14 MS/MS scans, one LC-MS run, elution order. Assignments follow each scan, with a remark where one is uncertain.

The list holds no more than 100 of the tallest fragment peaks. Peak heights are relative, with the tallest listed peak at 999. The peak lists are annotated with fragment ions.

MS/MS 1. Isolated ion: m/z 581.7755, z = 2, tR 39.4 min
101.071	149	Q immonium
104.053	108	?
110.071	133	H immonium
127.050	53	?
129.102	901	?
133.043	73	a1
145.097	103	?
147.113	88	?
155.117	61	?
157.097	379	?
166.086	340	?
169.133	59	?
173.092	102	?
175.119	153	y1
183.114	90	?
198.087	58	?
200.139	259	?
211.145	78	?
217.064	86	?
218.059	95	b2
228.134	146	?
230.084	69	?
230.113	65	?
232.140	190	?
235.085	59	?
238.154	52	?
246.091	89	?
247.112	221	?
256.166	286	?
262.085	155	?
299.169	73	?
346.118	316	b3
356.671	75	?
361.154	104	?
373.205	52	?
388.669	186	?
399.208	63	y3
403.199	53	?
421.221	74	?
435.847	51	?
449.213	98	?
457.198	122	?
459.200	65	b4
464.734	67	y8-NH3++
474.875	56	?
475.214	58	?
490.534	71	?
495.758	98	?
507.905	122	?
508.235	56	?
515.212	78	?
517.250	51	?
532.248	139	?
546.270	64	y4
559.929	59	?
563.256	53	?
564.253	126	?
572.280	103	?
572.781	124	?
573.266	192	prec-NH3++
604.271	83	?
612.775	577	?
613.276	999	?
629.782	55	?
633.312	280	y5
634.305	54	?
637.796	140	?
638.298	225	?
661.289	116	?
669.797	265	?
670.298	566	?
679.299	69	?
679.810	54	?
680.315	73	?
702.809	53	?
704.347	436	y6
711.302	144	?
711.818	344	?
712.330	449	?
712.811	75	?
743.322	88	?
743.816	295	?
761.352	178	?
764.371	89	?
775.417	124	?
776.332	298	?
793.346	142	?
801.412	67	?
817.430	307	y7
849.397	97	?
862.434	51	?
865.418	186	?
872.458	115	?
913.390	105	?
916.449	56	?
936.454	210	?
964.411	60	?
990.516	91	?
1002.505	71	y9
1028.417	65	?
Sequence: C[+57.0215]GQLASFSHR [very high]
Theoretical neutral mass: 1161.5349 Da
Precursor mass error: +1.3 ppm
Probably co-isolated: GVVM[+15.9949]NPVDHPM[+15.9949]GGGEGR, charge 3, m/z 580.93; its peaks: 157.10 (b2) | 232.14 (y2) | 256.17 (b3) | 403.20 (b4) | 532.25 (y6) | 776.33 (y8) | 913.39 (y9) | 1028.42 (y10)

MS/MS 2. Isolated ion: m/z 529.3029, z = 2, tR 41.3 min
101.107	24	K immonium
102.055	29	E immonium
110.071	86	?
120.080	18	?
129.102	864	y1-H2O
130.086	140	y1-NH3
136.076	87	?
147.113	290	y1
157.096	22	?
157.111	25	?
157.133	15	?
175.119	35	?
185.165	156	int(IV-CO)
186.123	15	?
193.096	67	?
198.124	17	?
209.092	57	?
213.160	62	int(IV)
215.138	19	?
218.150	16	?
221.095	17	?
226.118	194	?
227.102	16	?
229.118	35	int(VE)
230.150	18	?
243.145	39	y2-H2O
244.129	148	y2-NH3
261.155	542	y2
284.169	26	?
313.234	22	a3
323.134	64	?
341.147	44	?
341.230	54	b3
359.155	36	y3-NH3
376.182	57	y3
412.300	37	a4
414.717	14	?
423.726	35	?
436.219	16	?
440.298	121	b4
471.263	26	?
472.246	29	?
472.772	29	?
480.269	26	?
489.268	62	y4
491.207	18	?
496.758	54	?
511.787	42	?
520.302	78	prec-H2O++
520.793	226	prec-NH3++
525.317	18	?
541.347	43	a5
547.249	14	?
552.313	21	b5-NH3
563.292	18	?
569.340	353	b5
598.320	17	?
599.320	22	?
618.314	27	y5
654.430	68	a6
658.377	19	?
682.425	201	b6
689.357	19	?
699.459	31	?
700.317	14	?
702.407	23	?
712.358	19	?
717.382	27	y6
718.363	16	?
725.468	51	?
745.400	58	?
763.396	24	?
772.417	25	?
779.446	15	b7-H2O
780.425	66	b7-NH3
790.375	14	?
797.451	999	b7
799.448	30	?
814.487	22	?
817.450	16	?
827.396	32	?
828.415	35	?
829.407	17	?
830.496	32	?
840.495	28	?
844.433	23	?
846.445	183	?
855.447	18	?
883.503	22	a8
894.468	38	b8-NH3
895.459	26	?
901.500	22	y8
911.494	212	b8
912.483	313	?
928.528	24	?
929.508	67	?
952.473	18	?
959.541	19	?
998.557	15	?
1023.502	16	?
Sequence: RAIVELDNK [very high]
Theoretical neutral mass: 1056.5928 Da
Precursor mass error: -1.4 ppm

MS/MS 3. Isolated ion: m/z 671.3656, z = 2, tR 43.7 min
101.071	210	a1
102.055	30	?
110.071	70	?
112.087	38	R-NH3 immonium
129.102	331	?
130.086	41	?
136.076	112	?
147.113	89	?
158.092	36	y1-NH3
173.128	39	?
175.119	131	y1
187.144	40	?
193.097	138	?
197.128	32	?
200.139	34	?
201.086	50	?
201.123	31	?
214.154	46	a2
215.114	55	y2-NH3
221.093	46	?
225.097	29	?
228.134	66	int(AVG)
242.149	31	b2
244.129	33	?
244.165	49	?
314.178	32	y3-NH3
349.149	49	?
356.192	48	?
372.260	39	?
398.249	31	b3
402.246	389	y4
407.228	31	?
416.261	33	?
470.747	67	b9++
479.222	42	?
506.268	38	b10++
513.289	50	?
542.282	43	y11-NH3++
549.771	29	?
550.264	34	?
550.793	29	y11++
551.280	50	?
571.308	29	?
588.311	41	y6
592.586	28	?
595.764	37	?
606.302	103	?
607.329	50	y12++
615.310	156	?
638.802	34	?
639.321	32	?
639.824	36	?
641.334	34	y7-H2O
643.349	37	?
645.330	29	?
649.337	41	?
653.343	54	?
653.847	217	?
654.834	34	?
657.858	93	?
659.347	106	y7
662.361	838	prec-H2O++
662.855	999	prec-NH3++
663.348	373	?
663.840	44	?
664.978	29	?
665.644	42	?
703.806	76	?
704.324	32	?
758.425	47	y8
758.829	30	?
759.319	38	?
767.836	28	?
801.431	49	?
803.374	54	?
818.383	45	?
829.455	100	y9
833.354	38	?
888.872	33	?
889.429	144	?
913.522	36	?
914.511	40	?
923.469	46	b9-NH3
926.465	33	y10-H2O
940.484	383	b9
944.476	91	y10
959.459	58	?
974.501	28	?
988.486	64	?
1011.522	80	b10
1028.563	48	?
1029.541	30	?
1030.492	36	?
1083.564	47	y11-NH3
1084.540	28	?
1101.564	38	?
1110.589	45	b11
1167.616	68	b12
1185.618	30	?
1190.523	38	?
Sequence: QLRDAVAADAVGR [very high]
Theoretical neutral mass: 1340.7161 Da
Precursor mass error: +0.4 ppm

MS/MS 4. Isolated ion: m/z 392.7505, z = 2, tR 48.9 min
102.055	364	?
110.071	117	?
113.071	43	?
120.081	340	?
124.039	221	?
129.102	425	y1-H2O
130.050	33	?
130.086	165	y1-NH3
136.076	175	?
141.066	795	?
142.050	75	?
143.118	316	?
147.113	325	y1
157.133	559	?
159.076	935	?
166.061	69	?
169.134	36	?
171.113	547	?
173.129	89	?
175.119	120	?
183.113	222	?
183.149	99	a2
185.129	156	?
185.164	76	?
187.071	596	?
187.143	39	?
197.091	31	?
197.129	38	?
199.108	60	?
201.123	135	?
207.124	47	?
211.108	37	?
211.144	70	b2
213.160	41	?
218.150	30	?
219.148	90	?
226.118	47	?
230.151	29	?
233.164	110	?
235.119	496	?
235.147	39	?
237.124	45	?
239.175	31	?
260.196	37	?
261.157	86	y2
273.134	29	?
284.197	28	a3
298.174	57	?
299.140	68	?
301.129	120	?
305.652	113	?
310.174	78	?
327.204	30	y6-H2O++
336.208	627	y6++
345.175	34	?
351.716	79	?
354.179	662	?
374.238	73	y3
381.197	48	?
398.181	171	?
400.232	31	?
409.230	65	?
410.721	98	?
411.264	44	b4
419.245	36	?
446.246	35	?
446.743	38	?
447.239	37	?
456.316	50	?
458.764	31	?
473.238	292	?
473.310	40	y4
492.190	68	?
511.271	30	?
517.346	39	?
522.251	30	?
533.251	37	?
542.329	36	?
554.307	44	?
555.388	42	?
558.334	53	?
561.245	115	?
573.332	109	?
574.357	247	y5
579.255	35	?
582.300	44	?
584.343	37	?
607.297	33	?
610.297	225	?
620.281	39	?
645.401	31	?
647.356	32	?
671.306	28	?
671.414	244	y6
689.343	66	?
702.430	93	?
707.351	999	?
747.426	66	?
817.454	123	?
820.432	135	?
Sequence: LPTVLNK [high]
Theoretical neutral mass: 783.4854 Da
Precursor mass error: +1.3 ppm
Probably co-isolated: GEVALPHYYK, charge 3, m/z 392.87; its peaks: 187.07 (b2) | 473.24 (y3) | 610.30 (y4) | 707.35 (y5) | 820.43 (y6)

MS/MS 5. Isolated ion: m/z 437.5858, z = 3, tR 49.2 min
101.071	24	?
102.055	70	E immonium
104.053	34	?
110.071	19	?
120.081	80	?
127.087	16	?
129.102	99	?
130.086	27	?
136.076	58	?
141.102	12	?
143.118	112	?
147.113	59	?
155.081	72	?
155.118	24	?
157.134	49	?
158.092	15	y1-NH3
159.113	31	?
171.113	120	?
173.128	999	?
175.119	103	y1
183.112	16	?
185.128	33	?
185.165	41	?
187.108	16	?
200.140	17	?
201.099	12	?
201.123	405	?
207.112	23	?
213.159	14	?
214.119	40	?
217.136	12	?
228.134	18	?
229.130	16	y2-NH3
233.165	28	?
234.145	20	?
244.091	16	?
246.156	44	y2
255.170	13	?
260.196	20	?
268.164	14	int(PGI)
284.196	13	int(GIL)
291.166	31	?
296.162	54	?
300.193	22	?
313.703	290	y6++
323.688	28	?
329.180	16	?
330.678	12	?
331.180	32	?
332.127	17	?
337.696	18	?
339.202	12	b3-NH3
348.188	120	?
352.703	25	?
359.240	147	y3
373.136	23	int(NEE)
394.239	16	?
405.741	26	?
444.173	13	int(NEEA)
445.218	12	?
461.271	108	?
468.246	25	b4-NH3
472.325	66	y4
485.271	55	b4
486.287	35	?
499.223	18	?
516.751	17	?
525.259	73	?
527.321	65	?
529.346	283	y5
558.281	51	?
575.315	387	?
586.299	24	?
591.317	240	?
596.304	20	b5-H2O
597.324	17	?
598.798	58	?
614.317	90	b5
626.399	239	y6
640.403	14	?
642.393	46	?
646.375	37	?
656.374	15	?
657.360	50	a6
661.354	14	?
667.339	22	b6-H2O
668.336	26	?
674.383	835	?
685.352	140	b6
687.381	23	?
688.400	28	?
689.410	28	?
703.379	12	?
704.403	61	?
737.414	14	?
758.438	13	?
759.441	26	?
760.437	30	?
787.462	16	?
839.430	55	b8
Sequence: KLNEEAPGILAR [very high]
Theoretical neutral mass: 1309.7354 Da
Precursor mass error: +0.1 ppm
Organism: Bacteroides intestinalis

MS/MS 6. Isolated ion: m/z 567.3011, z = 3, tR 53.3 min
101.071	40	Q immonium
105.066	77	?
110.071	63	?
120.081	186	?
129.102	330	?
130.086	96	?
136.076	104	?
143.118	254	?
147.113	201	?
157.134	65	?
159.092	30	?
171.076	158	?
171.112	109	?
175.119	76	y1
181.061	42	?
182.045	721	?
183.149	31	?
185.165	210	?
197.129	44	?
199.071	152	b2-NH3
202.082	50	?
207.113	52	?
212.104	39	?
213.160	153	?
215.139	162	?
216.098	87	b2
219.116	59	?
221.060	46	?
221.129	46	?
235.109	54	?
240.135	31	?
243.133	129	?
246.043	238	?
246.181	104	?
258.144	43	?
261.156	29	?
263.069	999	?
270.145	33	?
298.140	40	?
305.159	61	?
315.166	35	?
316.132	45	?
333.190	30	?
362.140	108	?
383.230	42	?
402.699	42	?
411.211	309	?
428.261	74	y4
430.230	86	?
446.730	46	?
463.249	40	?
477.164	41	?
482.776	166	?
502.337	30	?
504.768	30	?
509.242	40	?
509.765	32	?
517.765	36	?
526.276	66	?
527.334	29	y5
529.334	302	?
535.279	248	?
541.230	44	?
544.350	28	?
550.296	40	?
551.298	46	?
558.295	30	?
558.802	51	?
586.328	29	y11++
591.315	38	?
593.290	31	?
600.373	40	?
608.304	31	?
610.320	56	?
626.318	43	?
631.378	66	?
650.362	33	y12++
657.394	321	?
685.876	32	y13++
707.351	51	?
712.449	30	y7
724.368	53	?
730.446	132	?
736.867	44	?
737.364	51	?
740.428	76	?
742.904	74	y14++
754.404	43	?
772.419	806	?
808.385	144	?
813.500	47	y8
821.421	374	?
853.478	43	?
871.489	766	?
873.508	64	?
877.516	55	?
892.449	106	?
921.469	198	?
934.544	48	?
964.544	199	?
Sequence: SQNAQNMLTGKVPGVR [high]
Theoretical neutral mass: 1698.8835 Da
Precursor mass error: -1.2 ppm
Probably co-isolated: DM[+15.9949]VDGAPSVVK, charge 2, m/z 567.28; its peaks: 147.11 (y1) | 246.18 (y2) | 263.07 (b2) | 362.14 (b3) | 477.16 (b4) | 529.33 (y5) | 600.37 (y6) | 657.39 (y7) | 772.42 (y8) | 871.49 (y9)

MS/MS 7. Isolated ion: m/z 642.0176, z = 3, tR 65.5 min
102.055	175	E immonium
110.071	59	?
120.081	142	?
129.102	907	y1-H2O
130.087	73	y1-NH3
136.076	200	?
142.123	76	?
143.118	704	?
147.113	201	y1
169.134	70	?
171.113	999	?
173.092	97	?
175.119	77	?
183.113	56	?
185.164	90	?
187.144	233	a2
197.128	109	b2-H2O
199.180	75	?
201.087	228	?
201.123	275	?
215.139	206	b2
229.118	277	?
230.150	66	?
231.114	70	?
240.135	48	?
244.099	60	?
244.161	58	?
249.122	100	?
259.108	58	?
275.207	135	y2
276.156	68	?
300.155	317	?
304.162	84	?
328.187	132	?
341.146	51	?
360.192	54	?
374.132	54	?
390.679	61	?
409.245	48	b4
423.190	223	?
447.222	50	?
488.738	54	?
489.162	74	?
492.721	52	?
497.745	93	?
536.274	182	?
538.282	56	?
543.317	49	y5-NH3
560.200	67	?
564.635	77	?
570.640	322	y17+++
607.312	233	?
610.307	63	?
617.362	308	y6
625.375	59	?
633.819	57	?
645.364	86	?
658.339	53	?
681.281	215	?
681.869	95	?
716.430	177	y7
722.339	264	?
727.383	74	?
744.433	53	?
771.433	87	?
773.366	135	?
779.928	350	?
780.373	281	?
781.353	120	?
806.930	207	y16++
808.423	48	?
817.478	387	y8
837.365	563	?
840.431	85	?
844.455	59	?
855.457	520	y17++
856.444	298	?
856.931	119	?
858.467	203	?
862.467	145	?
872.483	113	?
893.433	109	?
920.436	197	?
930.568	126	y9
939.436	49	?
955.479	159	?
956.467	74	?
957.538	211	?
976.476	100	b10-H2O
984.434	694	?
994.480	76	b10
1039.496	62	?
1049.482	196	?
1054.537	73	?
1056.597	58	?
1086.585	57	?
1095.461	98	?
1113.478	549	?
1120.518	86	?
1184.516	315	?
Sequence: ITPPGDAENVLTVGAVDKK [very high]
Theoretical neutral mass: 1923.0313 Da
Precursor mass error: -0.2 ppm
Probably co-isolated: VAEFDDALM[+15.9949]EK, charge 2, m/z 642.29; its peaks: 171.11 (b2) | 276.16 (y2) | 300.16 (b3) | 423.19 (y3) | 447.22 (b4) | 536.27 (y4) | 607.31 (y5) | 722.34 (y6) | 837.37 (y7) | 984.43 (y8) | 1113.48 (y9) | 1184.52 (y10)

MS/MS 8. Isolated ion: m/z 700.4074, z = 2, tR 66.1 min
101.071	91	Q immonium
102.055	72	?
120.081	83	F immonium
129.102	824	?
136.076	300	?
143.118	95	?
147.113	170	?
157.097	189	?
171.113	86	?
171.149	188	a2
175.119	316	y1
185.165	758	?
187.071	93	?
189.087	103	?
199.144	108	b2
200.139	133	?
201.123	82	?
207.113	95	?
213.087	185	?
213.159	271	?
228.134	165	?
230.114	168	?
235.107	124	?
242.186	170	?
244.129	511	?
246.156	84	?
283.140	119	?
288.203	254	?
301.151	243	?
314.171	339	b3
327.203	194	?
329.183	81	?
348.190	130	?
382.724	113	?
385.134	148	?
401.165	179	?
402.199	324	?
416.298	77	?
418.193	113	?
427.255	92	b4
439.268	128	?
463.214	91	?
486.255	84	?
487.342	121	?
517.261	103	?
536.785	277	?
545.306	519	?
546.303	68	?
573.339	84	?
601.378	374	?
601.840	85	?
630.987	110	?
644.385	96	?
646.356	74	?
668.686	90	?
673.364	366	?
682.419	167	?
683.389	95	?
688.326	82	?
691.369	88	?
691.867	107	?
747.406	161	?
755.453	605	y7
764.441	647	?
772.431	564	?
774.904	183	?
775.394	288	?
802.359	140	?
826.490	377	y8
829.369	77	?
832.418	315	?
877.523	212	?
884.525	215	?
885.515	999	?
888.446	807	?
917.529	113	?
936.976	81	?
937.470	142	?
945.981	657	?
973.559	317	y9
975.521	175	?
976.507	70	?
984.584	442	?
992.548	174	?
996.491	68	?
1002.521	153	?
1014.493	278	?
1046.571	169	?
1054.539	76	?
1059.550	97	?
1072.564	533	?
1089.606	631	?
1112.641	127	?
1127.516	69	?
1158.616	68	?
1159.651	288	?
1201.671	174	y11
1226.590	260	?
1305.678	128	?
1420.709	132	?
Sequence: VVDLFAPIGKGQR [high]
Theoretical neutral mass: 1398.7983 Da
Precursor mass error: +1.4 ppm
Probably co-isolated: TSTQVLVQAADLR, charge 2, m/z 701.39; its peaks: 189.09 (b2) | 288.20 (y2) | 418.19 (b4) | 517.26 (b5) | 545.31 (y5) | 673.36 (y6) | 772.43 (y7) | 885.52 (y8) | 984.58 (y9) | 1112.64 (y10)

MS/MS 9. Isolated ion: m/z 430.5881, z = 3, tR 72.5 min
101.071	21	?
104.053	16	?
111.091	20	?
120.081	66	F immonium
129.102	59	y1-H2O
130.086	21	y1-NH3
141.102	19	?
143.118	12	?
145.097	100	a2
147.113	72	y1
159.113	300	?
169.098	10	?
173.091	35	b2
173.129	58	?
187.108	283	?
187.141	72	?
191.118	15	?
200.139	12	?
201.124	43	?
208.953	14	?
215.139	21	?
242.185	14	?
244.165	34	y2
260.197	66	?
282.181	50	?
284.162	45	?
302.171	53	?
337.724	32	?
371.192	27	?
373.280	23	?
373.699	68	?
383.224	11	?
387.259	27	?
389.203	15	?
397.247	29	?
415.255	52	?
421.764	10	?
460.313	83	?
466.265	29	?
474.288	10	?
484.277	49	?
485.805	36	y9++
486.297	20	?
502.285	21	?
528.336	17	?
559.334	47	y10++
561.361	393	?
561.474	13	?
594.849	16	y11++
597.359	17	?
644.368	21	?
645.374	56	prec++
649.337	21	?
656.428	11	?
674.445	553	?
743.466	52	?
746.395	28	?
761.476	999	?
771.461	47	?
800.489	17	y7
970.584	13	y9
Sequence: TAFGIDKILSPK [high]
Theoretical neutral mass: 1288.7391 Da
Precursor mass error: +2.6 ppm
Probably co-isolated: VSITSLLK, charge 2, m/z 430.78; its peaks: 187.11 (b2) | 260.20 (y2) | 373.28 (y3) | 460.31 (y4) | 561.36 (y5) | 674.45 (y6) | 761.48 (y7)

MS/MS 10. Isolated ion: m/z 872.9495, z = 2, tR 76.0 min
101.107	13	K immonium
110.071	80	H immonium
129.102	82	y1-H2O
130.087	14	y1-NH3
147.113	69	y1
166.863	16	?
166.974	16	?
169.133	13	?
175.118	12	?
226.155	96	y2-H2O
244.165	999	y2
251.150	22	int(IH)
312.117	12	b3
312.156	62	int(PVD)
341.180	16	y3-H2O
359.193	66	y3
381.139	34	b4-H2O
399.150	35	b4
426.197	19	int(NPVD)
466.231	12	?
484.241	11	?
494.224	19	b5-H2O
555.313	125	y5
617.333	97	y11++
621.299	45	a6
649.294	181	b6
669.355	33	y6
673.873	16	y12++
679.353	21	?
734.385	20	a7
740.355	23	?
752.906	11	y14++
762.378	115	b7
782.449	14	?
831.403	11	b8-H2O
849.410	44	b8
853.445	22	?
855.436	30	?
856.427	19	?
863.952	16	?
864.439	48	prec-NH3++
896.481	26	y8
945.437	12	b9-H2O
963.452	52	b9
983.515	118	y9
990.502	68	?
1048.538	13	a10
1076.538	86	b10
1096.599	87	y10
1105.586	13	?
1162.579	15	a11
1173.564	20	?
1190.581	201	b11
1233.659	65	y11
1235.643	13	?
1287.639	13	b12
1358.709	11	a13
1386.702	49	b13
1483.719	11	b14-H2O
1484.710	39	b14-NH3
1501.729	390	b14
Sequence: [-17.0265]-QEASIHISNLNPVDPK [low] or [-17.0265]-QEASIHLSNLNPVDPK [low]
Mass alone cannot separate the I and L versions.

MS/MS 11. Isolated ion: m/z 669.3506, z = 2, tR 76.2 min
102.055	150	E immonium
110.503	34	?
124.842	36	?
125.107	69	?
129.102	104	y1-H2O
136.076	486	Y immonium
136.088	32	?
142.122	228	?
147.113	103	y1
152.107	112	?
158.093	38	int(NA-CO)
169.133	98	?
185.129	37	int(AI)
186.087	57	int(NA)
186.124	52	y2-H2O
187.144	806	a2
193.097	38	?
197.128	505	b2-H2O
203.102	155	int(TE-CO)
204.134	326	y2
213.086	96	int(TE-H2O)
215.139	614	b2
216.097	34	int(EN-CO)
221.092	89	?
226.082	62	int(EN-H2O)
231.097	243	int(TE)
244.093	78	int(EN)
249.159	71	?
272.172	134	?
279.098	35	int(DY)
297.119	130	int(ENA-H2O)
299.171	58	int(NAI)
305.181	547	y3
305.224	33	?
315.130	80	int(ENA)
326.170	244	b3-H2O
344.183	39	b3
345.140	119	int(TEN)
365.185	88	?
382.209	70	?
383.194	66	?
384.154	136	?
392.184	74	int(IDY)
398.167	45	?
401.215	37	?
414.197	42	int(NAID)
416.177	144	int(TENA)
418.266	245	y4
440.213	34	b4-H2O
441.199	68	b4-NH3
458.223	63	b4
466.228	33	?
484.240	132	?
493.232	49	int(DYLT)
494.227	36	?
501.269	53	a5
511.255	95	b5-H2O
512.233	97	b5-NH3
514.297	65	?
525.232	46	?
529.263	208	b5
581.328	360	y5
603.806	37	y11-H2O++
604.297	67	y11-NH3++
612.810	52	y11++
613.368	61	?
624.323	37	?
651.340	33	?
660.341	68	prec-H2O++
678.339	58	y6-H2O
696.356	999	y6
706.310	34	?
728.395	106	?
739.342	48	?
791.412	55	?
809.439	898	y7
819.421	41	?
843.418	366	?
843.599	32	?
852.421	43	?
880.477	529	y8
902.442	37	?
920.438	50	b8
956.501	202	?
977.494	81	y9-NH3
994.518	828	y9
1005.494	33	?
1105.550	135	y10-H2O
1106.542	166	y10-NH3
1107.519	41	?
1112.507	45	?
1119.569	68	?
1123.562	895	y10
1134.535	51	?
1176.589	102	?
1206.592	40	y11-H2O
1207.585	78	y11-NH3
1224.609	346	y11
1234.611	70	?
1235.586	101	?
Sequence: LTENAIDYLTGK [very high]
Theoretical neutral mass: 1336.6874 Da
Precursor mass error: -0.6 ppm
Probably co-isolated: YGYIDDVIEPR, charge 2, m/z 670.33; its peaks: 221.09 (b2) | 272.17 (y2) | 384.15 (b3) | 401.22 (y3) | 514.30 (y4) | 613.37 (y5) | 728.40 (y6) | 843.42 (y7) | 956.50 (y8) | 1119.57 (y9) | 1176.59 (y10)

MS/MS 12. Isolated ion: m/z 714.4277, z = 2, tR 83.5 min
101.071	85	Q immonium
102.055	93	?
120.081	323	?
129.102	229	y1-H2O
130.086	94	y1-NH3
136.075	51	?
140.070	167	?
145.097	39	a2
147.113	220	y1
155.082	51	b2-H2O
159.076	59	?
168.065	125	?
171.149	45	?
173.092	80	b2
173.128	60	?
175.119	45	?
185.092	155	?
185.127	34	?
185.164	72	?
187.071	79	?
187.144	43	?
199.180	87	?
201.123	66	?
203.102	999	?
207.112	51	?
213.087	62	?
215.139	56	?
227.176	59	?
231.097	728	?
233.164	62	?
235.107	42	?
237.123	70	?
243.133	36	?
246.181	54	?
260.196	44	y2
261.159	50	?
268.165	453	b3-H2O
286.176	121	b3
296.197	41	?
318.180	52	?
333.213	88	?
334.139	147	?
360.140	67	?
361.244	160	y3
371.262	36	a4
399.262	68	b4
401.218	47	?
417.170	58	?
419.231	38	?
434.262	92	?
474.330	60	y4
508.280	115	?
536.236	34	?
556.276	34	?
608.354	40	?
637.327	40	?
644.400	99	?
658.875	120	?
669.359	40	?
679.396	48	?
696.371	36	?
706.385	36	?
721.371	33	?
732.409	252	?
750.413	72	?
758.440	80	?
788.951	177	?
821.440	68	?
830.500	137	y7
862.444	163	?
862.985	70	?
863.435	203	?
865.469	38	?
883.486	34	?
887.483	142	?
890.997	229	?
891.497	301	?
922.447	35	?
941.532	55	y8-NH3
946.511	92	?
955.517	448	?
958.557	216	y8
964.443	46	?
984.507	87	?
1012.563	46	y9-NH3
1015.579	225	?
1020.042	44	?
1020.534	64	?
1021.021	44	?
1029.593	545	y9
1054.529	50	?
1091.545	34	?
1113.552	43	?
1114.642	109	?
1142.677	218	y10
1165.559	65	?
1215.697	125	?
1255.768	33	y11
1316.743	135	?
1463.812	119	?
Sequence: ATLLAQDQLITLK [very high]
Theoretical neutral mass: 1426.8395 Da
Precursor mass error: +0.9 ppm
Probably co-isolated: TEEGFIFTTVKENPITSVK, charge 3, m/z 714.04; its peaks: 231.10 (b2) | 246.18 (y2) | 333.21 (y3) | 360.14 (b3) | 434.26 (y4) | 644.40 (y6) | 758.44 (y7) | 887.48 (y8) | 1015.58 (y9) | 1114.64 (y10) | 1215.70 (y11) | 1316.74 (y12) | 1463.81 (y13)

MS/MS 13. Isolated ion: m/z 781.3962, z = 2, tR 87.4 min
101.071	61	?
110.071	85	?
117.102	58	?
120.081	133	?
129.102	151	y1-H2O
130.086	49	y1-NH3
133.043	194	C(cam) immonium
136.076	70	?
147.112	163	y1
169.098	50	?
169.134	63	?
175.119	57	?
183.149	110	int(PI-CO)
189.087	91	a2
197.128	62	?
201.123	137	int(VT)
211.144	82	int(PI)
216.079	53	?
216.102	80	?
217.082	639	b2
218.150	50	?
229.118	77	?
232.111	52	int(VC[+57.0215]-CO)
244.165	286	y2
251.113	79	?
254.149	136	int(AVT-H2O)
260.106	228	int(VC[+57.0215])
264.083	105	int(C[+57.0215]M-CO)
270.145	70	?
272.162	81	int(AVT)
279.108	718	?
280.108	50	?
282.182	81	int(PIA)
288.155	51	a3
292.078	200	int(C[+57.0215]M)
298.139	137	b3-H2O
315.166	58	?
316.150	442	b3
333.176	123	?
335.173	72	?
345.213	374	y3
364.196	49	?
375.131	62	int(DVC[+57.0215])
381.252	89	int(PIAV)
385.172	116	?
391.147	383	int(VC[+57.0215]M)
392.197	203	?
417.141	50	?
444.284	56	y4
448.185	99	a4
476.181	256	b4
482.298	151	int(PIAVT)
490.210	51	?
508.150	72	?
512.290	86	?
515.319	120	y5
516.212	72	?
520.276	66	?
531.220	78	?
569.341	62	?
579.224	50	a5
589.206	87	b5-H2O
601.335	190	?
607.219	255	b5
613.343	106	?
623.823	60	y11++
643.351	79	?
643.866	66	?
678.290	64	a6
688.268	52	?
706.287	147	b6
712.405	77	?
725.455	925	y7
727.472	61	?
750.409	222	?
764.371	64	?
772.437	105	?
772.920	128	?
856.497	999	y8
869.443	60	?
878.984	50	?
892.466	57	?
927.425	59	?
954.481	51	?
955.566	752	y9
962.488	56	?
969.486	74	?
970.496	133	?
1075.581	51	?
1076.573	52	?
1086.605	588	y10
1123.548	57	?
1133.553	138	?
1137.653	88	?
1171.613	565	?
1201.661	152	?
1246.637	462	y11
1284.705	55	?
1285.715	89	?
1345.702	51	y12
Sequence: TDVC[+57.0215]MVMPIAVTPK [very high]
Theoretical neutral mass: 1560.7714 Da
Precursor mass error: +4.1 ppm

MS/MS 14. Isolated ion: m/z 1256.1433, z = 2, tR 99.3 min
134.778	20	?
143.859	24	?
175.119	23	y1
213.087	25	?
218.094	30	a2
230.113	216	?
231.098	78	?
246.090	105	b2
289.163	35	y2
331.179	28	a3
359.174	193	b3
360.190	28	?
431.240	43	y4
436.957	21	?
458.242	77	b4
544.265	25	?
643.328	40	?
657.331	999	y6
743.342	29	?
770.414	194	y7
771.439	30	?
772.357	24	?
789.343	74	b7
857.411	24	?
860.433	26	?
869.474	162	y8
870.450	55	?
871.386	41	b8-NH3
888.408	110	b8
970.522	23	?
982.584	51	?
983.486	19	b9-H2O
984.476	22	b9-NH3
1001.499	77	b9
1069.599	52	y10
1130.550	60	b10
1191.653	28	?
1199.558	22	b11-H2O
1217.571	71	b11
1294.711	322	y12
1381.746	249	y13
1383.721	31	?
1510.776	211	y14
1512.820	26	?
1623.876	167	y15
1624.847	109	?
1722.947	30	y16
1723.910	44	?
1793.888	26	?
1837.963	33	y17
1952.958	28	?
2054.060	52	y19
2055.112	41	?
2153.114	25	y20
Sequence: NMIVTDDVIESPQSIVIPEAANR [very high]
Theoretical neutral mass: 2510.2687 Da
Precursor mass error: +1.4 ppm

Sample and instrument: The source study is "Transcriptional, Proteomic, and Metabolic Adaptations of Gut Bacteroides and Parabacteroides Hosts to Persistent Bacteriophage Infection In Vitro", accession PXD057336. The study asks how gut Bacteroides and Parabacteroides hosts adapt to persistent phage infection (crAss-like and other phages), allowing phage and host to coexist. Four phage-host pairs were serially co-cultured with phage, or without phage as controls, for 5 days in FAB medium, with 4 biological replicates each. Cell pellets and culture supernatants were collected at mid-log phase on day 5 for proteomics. The digest was prepared with trypsin. The peptide ions were fragmented by HCD; the mass spectrometer was Orbitrap Exploris 480.